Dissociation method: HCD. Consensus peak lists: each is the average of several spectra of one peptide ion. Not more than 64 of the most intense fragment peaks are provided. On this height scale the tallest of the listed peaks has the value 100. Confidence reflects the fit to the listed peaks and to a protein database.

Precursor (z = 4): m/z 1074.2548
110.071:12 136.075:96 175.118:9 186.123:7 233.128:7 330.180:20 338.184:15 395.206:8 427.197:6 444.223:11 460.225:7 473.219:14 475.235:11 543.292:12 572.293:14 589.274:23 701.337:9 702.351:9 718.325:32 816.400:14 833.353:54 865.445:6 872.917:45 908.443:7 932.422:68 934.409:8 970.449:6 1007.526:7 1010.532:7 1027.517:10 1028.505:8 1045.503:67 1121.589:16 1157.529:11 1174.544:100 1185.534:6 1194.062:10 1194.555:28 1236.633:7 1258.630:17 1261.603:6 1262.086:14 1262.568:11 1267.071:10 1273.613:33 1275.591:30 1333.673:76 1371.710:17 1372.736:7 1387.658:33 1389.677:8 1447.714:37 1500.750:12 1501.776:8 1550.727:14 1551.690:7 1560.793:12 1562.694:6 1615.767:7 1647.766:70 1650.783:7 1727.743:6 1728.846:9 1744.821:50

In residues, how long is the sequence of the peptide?
37 residues in total.

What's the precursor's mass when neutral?
A neutral mass of 4292.990 Da follows from (m/z − 1.00728) × 4.

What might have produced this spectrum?
SAIGFDRLFNHLENNQSQSNGGYPPYNVELVDENHYR
Estimated confidence: 99%

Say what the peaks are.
{"175.118": "y1 +R", "338.184": "y2 +Y", "475.235": "y3 +H", "589.274": "y4 +N", "718.325": "y5 +E", "833.353": "y6 +D", "932.422": "y7 +V", "1045.503": "y8 +L", "1174.544": "y9 +E", "1273.613": "y10 +V", "1387.658": "y11 +N", "1550.727": "y12 +Y", "1647.766": "y13 +P", "1744.821": "y14 +P", "872.917": "y14²⁺", "1007.526": "b9", "1121.589": "b10 +N", "1258.630": "b11 +H", "1371.710": "b12 +L", "1500.750": "b13 +E", "1728.846": "b15 +NN", "1194.062": "b22²⁺", "1275.591": "b23²⁺ +Y", "1157.529": "y9-NH3", "1185.534": "b22-NH3²⁺", "1267.071": "b23-NH3²⁺", "110.071": "imm. H", "136.075": "imm. Y", "1194.555": "b22²⁺ M+1", "1372.736": "b12 M+1", "1501.776": "b13 M+1"}